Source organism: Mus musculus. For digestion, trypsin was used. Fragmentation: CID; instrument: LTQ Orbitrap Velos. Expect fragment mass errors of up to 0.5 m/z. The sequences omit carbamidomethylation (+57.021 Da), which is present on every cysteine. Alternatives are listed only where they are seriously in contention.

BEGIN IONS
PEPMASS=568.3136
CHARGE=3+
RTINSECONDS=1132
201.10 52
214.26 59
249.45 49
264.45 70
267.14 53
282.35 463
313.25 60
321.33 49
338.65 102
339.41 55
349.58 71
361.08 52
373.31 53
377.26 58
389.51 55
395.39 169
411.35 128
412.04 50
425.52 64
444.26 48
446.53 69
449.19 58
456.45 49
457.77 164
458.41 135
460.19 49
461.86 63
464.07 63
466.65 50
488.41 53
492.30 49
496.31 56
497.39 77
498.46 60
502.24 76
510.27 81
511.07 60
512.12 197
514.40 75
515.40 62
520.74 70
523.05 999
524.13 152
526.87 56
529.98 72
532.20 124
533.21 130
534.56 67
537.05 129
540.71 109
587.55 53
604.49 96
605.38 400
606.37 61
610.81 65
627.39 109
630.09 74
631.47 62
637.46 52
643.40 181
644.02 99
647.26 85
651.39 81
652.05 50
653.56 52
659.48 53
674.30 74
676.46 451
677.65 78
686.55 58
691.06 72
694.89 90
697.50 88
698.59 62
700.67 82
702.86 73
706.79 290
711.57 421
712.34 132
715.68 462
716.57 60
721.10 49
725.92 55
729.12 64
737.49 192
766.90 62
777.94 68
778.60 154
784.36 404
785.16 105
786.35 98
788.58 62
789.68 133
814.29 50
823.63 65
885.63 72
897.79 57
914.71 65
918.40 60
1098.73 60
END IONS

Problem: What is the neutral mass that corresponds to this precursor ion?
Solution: 1701.919 Da [(m/z − 1.00728) × 3].

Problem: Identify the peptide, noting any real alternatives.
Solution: K(+8)HQALQAEIAGHEPR(+10) (prob. 99%)

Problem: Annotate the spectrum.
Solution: 523.05: y14³⁺, 282.35: y2, 715.68: y13²⁺, 676.46: y6, 711.57: b13²⁺, 784.36: y14²⁺, 605.38: y5, 395.39: y7²⁺, 457.77: b8²⁺, 411.35: y3, 697.50: b6-NH3, 647.26: b12²⁺, 651.39: y12²⁺, 677.65: y6+i, 514.40: b9²⁺, 606.37: y5+i, 1098.73: b10

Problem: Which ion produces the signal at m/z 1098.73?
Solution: The peak at m/z 1098.73 comes from b10, that is, the first 10 residues (KHQALQAEIA), charge 1+.

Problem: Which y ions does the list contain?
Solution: y2, y3, y5, y6, y7, y12, y13 and y14.